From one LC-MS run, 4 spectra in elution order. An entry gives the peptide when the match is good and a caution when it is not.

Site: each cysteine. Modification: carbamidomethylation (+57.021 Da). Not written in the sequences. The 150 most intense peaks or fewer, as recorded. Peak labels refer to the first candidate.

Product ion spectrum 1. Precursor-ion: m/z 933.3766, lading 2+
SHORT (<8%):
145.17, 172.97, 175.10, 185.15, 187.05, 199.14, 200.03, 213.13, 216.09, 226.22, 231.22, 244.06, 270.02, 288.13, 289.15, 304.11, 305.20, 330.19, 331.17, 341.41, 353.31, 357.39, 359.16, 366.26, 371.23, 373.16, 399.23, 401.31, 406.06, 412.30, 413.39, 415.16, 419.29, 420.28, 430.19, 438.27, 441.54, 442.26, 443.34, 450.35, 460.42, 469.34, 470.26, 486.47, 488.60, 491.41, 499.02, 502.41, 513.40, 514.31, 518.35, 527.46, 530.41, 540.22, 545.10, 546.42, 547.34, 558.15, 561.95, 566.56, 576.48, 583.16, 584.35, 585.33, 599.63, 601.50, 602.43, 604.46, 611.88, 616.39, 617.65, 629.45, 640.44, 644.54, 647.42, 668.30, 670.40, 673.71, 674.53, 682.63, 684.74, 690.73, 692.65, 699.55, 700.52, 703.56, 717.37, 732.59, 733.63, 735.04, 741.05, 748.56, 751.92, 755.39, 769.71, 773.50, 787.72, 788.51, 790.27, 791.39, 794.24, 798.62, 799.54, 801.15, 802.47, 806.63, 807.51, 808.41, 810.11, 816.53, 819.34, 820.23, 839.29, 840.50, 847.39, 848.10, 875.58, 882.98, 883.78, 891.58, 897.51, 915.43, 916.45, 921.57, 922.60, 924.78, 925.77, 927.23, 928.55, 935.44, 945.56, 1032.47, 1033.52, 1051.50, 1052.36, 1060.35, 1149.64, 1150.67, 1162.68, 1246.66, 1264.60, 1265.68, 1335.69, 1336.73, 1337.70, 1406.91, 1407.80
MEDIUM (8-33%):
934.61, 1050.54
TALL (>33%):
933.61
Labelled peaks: none
Putative peptide: unknown

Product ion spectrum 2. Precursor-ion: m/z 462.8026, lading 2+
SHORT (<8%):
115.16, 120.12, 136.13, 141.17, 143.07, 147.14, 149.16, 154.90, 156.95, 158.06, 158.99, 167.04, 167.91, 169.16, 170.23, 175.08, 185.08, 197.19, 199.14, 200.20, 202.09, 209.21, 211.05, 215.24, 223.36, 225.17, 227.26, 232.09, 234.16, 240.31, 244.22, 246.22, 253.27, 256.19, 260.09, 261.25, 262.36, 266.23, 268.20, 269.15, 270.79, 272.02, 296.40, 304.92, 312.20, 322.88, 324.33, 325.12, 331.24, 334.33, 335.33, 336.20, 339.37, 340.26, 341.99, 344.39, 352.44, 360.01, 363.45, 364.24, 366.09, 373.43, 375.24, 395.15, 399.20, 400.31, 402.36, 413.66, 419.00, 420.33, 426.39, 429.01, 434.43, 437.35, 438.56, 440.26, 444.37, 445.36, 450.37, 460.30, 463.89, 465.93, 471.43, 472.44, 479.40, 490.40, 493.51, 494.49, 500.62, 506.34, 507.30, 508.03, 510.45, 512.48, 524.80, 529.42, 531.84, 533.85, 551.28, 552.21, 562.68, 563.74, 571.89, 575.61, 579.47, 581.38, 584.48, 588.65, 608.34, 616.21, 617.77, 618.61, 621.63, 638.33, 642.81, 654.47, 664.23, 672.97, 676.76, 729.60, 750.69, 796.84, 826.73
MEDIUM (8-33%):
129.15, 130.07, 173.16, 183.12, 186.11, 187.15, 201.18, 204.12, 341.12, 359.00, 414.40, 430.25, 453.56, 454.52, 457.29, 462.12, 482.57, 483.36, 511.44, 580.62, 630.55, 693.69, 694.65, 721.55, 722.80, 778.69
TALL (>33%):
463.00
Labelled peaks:
mz,ion
147.14,y1+ +K
204.12,y2+ +G
414.40,y4+ +PI
471.43,y5+ +G
584.48,y6+ +L
511.44,b5+
608.34,b6+ +P
721.55,b7+ +I
778.69,b8+ +G
186.11,y2-H2O+
253.27,b2-NH3+
324.33,b3-NH3+
129.15,a1+ or y1-H2O+
453.56,p-H2O++
512.48,b5+ isotope
Putative peptide: RLALGPIGK 0.75

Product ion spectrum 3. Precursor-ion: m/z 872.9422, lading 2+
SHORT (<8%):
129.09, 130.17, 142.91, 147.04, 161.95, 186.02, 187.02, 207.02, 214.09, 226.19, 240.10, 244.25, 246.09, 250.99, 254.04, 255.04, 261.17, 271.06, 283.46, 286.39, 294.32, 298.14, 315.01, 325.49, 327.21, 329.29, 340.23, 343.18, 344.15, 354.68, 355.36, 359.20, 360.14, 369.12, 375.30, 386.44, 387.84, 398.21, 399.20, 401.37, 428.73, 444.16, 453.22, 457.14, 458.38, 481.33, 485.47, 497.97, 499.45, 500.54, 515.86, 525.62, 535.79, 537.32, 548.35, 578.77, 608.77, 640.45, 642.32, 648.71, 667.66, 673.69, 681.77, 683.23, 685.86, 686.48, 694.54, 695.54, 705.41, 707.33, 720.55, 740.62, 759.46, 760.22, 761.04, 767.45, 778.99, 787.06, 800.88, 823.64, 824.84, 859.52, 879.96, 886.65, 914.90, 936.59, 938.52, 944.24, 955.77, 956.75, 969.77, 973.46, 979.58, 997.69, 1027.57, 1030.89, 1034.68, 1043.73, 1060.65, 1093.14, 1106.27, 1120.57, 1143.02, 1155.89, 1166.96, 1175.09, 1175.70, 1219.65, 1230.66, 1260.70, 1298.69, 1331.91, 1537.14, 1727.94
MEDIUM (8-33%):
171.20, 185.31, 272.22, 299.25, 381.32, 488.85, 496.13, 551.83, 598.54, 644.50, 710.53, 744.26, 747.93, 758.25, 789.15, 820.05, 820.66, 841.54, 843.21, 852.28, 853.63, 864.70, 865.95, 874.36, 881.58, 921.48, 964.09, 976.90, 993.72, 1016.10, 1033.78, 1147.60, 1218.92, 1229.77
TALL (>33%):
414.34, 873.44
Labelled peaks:
mz,ion
294.32,y2+ +M[+15.9949]K
381.32,y3+ +S
710.53,y6+ +DDV
823.64,y7+ +L
936.59,y8+ +L
1033.78,y9+ +P
1147.60,y10+ +N
1218.92,y11+ +A
1331.91,y12+ +I
272.22,b3+ +AAE
343.18,b4+ +A
414.34,b5+ +A
598.54,b7+ +IA
694.54,b8-H2O+
695.54,b8-NH3+
244.25,a3+
386.44,a5+
499.45,a6+
1034.68,y9+ isotope
Putative peptide: AAEAAIANPLLDDVSM[+15.9949]K 0.90
From protein: Cell division protein FtsZ (ftsZ, A0AAX3WBU7) | Taxon: Methylorubrum extorquens | Order not fixed by the main ion series: A1-E3, D12-V14, M16-K17

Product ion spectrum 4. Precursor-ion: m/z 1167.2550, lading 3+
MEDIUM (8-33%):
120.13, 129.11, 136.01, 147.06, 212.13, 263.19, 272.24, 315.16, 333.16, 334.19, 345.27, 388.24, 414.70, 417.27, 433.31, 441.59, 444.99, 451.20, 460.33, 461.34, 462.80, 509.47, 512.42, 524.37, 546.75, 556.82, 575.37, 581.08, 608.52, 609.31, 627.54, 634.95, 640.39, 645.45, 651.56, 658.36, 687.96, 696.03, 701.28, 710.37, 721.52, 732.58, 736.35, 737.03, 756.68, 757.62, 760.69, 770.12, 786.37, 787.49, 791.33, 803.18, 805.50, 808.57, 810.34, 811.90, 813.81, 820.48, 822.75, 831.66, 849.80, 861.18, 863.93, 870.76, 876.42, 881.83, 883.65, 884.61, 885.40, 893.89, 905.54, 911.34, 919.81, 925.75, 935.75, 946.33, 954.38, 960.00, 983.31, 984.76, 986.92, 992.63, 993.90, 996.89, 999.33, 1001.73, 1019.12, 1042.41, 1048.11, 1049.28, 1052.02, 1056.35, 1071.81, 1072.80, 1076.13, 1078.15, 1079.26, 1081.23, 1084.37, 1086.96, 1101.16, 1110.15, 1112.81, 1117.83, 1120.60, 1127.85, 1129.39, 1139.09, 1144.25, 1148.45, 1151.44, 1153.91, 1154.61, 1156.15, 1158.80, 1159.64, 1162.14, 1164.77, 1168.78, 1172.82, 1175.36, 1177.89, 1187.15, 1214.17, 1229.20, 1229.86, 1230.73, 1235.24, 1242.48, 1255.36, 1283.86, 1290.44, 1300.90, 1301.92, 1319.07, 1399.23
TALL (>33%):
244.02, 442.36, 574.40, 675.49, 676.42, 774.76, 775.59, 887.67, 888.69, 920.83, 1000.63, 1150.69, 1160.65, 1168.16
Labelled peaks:
mz,ion
244.02,y2+ +PK
345.27,y3+ +T
460.33,y4+ +D
574.40,y5+ +N
675.49,y6+ +T
774.76,y7+ +V
887.67,y8+ +I
1000.63,y9+ +I
1071.81,y10+ +A
1172.82,y11+ +T
1229.86,y12+ +G
1300.90,y13+ +A
831.66,y16++ +FDV
451.20,b4+
884.61,b16++
1164.77,b22++
433.31,b4-H2O+
120.13,Imm-F
575.37,y5+ isotope
676.42,y6+ isotope
888.69,y8+ isotope
1001.73,y9+ isotope
1072.80,y10+ isotope
1301.92,y13+ isotope
Putative peptide: SDFTLNGIKVEDTFAEAFDVAGTAIIVTNDTPK 0.99
From protein: Formylmethanofuran--tetrahydromethanopterin formyltransferase (ffsA, A0ABF7PFI7) | Taxon: Methylorubrum extorquens | Order not fixed by the main ion series: S1-T4, L5-E16, F18-V20, P32-K33

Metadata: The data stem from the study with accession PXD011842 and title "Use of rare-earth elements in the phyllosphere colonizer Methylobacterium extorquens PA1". Sample source (organism): Methylorubrum extorquens PA1. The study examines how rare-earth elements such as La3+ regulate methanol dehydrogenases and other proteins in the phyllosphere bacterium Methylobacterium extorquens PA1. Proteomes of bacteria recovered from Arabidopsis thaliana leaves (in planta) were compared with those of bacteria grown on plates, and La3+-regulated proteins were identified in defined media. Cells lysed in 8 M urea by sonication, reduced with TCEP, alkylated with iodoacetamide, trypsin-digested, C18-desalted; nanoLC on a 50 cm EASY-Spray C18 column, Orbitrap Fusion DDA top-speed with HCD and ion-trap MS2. Conditions of this sample: strain: PA1; material: bacterial cells. Proteins were cut into peptides with trypsin. The spectra come from Orbitrap Fusion, and fragmentation was by HCD. Fragment m/z values are accurate only to about 0.5.